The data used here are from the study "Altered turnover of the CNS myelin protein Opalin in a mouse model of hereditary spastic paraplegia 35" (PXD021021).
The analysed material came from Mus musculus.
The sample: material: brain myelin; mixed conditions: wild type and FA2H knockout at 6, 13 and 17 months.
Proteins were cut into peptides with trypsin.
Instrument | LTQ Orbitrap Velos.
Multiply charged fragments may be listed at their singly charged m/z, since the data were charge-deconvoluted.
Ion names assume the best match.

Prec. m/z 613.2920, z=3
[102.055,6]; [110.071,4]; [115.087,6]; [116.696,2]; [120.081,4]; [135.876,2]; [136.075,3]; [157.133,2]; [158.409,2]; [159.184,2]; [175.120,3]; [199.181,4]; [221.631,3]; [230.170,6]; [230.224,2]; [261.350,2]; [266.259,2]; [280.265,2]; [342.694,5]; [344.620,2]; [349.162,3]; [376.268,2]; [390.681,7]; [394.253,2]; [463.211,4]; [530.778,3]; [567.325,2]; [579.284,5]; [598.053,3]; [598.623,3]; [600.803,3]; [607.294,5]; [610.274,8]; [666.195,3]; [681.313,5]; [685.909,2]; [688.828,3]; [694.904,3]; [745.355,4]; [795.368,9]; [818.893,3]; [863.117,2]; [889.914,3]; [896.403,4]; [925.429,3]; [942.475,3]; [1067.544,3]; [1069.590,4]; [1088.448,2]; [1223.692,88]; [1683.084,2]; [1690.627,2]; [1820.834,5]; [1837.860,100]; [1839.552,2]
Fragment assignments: 175.12 -> y(1) +R, 349.16 -> y(2) +C[+71.0371], 463.21 -> y(3) +N, 610.27 -> y(4) +F, 681.31 -> y(5) +A, 795.37 -> y(6) +N, 896.40 -> y(7) +T, 221.63 -> b(3) 2+ +RRE, 342.69 -> b(5) 2+ +LE, 942.48 -> b(7) +EE, 579.28 -> b(9) 2+ +TN, 745.36 -> b(12) 2+ +AFN, 925.43 -> b(7)-NH3, 607.29 -> precursor-H2O 3+, 1837.86 -> precursor, 102.06 -> imm E, 120.08 -> imm F
Proposed peptide: RRELEEETNAFNC[+71.0371]R
Posterior probability: 99%
Mods: propionamide on C13; Formula: C74H120N26O27S; Error: +0.3 ppm; Explained intensity: 47%; Cleavages seen: 9 of 13; Organism: Mus musculus; Observed mass: 1836.854 Da; Order not fixed by the main ion series: R1-E3, L4-E5